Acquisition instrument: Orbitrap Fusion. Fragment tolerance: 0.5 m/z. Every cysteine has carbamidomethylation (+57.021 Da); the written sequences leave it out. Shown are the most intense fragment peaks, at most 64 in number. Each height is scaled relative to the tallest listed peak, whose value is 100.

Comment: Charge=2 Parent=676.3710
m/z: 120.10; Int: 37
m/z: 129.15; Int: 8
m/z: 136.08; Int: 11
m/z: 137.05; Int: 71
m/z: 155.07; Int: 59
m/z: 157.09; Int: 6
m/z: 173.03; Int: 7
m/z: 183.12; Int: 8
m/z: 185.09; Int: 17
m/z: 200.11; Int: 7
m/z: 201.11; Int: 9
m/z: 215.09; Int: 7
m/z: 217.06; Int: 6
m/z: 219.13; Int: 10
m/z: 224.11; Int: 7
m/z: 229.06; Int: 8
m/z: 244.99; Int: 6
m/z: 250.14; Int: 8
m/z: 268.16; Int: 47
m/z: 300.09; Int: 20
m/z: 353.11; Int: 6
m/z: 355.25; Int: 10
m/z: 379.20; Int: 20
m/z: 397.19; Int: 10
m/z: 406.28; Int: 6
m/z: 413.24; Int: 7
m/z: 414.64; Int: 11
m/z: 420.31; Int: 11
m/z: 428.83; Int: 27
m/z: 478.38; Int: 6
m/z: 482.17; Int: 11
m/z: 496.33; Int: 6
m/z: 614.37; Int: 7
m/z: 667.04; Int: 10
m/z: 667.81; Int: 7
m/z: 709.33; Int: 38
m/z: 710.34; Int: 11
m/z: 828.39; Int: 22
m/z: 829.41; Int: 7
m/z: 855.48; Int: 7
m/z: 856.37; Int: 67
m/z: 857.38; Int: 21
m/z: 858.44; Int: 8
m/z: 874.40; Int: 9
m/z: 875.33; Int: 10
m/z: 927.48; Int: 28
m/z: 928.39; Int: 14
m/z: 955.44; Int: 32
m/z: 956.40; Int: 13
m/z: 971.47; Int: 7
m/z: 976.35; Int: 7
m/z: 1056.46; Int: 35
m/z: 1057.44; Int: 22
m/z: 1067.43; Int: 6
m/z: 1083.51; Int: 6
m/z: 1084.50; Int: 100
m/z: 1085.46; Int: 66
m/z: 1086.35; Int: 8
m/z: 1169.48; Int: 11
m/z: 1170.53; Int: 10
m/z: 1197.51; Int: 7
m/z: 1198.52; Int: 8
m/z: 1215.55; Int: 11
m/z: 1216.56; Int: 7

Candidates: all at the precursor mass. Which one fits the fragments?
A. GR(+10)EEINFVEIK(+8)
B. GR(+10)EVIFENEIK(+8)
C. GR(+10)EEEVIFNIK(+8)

Which one? A, GR(+10)EEINFVEIK(+8).

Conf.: near certain
Identified fragments:
- b9, 1084.50
- y1-H2O, 137.05
- b7, 856.37
- b9 isotope, 1085.46
- y1, 155.07
- y2, 268.16
- b6, 709.33
- Imm-F, 120.10
- b8, 955.44
- a8, 927.48
- b7(2+), 428.83
- a7, 828.39
- b7 isotope, 857.38
- y3-H2O or y6(2+), 379.20
- b8 isotope, 956.40
- b6 isotope, 710.34
- b4, 482.17
- y3, 397.19
- b6(2+), 355.25
- y2-H2O, 250.14
- b10, 1197.51
- b2, 224.11
- b3, 353.11
- y4, 496.33
- b9-NH3, 1067.43